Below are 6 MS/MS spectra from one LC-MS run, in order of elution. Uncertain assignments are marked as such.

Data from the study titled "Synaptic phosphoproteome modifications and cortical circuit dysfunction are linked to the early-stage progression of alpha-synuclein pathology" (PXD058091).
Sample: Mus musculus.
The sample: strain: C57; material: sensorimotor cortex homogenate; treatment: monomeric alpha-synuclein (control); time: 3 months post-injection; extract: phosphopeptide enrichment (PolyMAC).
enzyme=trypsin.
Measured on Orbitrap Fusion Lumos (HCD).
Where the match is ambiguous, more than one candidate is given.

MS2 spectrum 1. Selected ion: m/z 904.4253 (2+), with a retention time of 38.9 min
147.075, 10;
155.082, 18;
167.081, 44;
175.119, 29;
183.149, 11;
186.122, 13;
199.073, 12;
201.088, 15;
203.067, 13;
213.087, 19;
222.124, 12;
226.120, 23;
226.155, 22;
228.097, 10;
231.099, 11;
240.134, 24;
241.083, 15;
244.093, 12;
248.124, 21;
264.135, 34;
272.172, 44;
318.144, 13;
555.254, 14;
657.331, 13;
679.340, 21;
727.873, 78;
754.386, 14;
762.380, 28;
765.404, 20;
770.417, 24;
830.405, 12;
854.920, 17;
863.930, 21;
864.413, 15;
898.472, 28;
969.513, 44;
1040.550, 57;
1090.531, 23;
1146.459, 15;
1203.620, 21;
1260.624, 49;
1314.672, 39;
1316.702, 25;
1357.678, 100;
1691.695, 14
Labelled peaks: PG internal (155.082); y1 (175.119); y2 (272.172); PGY internal (318.144); y14++ (679.340); y15++ (727.873); y16-H3PO4++ (762.380); y8 (770.417); y9 (898.472); y10 (969.513); y11 (1040.550); y12 (1203.620); y13 (1260.624); y14 (1357.678)
Candidates:
- SVS[Phospho]PPGYAAQTAASPAPR	75%
- S[Phospho]VSPPGYAAQTAASPAPR	20%
Localization is not certain.
From protein: Adenylate cyclase type 5 (Adcy5, P84309)
Taxon: Mus musculus

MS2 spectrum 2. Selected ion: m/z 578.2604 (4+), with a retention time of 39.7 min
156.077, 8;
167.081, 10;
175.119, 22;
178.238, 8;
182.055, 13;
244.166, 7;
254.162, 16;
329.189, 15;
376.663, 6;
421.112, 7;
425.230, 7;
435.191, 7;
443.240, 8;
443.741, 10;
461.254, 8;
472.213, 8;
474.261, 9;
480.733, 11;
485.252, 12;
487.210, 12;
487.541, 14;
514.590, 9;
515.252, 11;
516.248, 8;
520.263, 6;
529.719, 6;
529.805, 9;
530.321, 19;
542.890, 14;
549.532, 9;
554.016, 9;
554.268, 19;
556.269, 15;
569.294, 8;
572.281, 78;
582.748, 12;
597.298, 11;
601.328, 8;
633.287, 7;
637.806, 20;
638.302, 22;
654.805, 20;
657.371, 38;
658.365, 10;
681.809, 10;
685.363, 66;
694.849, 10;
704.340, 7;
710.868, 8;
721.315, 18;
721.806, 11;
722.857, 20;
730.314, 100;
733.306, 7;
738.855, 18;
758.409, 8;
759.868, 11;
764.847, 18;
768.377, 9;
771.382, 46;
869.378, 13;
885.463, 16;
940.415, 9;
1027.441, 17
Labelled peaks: y1 (175.119); y6++ (435.191); b10-H3PO4++ (474.261); y3 (485.252); y13+++ (542.890); b6-NH3 (554.268); y4 (572.281); y9++ (582.748); y10++ (633.287); y11++ (681.809); y13-H3PO4++ (764.847); y6 (869.378); y7 (940.415); y8 (1027.441)
Candidates:
- GSRVNGLPS[Phospho]PTHSAHC[Carbamidomethyl]SFYR	95%
Calculated mass: 2309.0161 Da
Precursor error: -1.6 ppm
Matched intensity: 25%
From protein: Serine/threonine-protein kinase DCLK1 (Dclk1, Q9JLM8)
Taxon: Mus musculus

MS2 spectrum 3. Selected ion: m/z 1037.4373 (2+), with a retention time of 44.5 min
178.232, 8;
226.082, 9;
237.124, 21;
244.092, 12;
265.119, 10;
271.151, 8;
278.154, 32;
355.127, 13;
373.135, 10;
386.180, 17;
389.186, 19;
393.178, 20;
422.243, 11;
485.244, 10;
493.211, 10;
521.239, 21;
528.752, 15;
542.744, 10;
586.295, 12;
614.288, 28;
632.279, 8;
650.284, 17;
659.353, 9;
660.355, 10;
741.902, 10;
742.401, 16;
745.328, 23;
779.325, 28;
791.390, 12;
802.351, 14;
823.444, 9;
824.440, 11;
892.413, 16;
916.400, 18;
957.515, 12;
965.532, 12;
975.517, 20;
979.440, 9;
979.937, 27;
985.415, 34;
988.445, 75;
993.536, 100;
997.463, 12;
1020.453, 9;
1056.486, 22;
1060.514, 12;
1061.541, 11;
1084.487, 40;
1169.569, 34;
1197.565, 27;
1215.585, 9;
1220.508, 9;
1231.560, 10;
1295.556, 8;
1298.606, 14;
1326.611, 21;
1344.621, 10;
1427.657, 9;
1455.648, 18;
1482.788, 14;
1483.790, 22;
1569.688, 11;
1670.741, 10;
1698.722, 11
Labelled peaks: EN-H2O internal (226.082); EN internal (244.092); b2 (271.151); y2 (278.154); EEN-H2O internal (355.127); EEN internal (373.135); b3 (386.180); y3-H2O (389.186); b4 (485.244); b9-H3PO4++ (493.211); y4 (521.239); b10-H3PO4++ (542.744); a5 (586.295); b5 (614.288); y5-H2O (632.279); y5 (650.284); b6 (745.328); y6 (779.325); b7 (802.351); y7 (892.413); b8 (916.400); b9-H3PO4 (985.415); precursor-H3PO4++ (988.445); y9-H3PO4 (1060.514); b10-H3PO4 (1084.487); b11-H3PO4 (1197.565); y11-H3PO4 (1231.560); b11 (1295.556); b12-H3PO4 (1326.611); b13-H3PO4 (1455.648); b14-H3PO4 (1569.688); b15-H3PO4 (1698.722)
Candidates:
- NRDVEMGNS[Phospho]VIEENEMK	99%
Calculated mass: 2072.8544 Da
Precursor error: +2.7 ppm
Matched intensity: 53%
From protein: Excitatory amino acid transporter 1 (Slc1a3, P56564)
Taxon: Mus musculus

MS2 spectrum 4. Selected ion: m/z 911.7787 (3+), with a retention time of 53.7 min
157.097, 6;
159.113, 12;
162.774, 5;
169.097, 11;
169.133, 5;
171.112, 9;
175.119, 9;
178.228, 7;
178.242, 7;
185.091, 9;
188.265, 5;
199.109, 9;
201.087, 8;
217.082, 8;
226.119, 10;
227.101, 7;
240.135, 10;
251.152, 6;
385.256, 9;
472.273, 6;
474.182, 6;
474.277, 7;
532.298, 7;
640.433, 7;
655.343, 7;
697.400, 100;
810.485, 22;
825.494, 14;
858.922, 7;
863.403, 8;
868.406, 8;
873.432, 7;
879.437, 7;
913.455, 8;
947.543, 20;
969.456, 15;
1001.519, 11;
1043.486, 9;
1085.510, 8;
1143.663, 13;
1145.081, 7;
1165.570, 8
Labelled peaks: GV internal (157.097); y1 (175.119); PS internal (185.091); b2-NH3 (199.109); TD internal (217.082); QP internal (226.119); HI internal (251.152); y3 (385.256); DETQ internal (474.182); y8++ (474.277); y6 (697.400); y7 (810.485); y8 (947.543); y10 (1143.663)
Candidates:
- KSVYGVTDETQSQS[Phospho]PVHIPSQPIR	60%
- KSVYGVTDETQS[Phospho]QSPVHIPSQPIR	10%
- KSVYGVT[Phospho]DETQSQSPVHIPSQPIR	5%
Localization is not certain.

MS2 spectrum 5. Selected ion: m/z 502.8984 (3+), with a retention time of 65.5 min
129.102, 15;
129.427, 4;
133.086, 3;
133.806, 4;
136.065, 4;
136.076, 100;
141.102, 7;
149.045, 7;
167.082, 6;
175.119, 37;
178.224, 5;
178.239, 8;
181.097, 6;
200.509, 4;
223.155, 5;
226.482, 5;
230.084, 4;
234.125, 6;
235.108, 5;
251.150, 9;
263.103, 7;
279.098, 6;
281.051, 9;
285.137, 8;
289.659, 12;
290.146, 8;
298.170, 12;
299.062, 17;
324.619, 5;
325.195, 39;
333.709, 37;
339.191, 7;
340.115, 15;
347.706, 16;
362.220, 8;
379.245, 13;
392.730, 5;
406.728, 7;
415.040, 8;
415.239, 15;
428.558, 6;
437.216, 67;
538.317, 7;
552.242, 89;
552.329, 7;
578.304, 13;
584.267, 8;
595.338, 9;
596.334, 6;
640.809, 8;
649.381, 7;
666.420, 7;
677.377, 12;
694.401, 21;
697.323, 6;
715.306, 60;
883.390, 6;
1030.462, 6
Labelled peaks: Imm-Y (136.076); y1 (175.119); LH-CO internal (223.155); DF-CO internal (235.108); LH internal (251.150); DF internal (263.103); YD internal (279.098); HF internal (285.137); y2 (290.146); b5-H3PO4++ (298.170); b6-H3PO4++ (347.706); b3-NH3 (362.220); b3 (379.245); y3 (437.216); y4 (552.242); y9-H3PO4++ (584.267); b5-H3PO4 (595.338); y10-H3PO4++ (640.809); b6-H3PO4 (694.401); y5 (715.306); y7-H3PO4 (883.390); y8-H3PO4 (1030.462)
Candidates:
- KLHFS[Phospho]VYDFDR	99%
Calculated mass: 1505.6704 Da
Precursor error: +1.9 ppm
Matched intensity: 60%

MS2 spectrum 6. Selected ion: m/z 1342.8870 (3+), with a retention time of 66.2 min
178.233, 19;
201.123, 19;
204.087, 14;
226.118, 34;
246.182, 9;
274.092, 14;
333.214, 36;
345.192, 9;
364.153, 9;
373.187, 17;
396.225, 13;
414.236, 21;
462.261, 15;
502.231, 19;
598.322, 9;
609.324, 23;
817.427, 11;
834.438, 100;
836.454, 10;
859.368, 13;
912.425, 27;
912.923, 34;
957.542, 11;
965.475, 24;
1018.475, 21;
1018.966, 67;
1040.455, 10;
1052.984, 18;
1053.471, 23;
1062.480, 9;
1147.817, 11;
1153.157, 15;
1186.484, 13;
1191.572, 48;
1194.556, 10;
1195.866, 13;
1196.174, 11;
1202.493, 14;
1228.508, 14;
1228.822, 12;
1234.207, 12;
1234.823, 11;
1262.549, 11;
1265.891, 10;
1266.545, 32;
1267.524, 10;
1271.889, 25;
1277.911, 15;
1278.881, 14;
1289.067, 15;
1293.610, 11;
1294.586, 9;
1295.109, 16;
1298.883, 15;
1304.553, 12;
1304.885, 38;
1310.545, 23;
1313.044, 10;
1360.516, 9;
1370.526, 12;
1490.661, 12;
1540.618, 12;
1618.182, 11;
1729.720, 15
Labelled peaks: a2 (201.123); y2 (246.182); y3 (333.214); FES internal (364.153); PQF internal (373.187); b4-H2O (396.225); b4 (414.236); y4 (462.261); PQFE internal (502.231); b6 (598.322); y5 (609.324); y7 (834.438); y16++ (912.425); y16++ 13C (912.923); y8 (965.475); y18++ (1018.475); b10-NH3 (1040.455); y19-H3PO4++ (1052.984); y10 (1191.572)
Candidates:
- DLKGPSSQEDES[Phospho]GGLEDS[Phospho]PDRGAC[Carbamidomethyl]STPEMPQFESVK	50%
- DLKGPSS[Phospho]QEDESGGLEDS[Phospho]PDRGAC[Carbamidomethyl]STPEMPQFESVK	35%
Localization is not certain.
From protein: Band 4.1-like protein 1 (Epb41l1, Q9Z2H5)
Taxon: Mus musculus